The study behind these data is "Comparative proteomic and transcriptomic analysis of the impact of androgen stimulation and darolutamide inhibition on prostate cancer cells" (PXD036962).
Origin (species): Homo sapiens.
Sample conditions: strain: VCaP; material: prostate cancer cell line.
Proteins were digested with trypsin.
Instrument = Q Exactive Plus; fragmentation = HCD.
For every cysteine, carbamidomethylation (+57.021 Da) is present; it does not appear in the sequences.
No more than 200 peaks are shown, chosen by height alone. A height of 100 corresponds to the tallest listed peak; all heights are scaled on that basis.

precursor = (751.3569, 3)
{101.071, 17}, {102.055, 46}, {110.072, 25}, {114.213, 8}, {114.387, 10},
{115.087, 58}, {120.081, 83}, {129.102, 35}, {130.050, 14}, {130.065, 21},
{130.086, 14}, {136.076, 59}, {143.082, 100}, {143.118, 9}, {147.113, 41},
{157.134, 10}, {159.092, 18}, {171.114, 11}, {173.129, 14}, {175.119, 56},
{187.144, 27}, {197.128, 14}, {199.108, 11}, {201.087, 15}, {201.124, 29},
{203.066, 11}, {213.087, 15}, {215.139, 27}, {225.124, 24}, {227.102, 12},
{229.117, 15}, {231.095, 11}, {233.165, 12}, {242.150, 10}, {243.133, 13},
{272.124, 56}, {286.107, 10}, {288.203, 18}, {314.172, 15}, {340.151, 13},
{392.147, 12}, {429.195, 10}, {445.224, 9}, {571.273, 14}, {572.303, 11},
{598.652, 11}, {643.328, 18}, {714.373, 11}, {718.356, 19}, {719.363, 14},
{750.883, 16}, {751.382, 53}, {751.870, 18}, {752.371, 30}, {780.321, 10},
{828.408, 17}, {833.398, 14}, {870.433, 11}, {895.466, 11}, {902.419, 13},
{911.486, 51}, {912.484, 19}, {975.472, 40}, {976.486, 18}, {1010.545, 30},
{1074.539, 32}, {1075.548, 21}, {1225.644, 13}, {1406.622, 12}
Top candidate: AAELDSTEFDVVFNAAHM[Oxidation]LR
ID confidence: confident, 99%
Calculated mass: 2251.0579 Da | Precursor error: -4.0 ppm | Intensity explained: 60% | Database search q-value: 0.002 | Protein match: Protein O-mannosyl-transferase TMTC2 (TMTC2, Q8N394) | Organism: Homo sapiens | Measured neutral mass: 2251.049 Da | Residues whose order the peaks leave open: L4-S6, T7-E8, F9-V11, H17-M18
Interpreted peaks:
175.12 y1
288.20 y2
572.30 y4
643.33 y5
714.37 y6
828.41 y7
975.47 y8
1074.54 y9
718.36 y12(2+)
833.40 y14(2+)
143.08 b2
272.12 b3
911.49 y8-64
1010.55 y9-64
1406.62 b13-18
115.09 a2
201.09 internal-AE
201.12 internal-LD-28
203.07 internal-DS
213.09 internal-TE-18
215.14 internal-EL-28
225.12 internal-EL-18
229.12 internal-LD
231.10 internal-TE
243.13 internal-EL
314.17 internal-AEL
392.15 internal-EFD
429.20 internal-AELD
102.06 E immonium
110.07 H immonium
120.08 F immonium
912.48 y8-64 13C
1075.55 y9 13C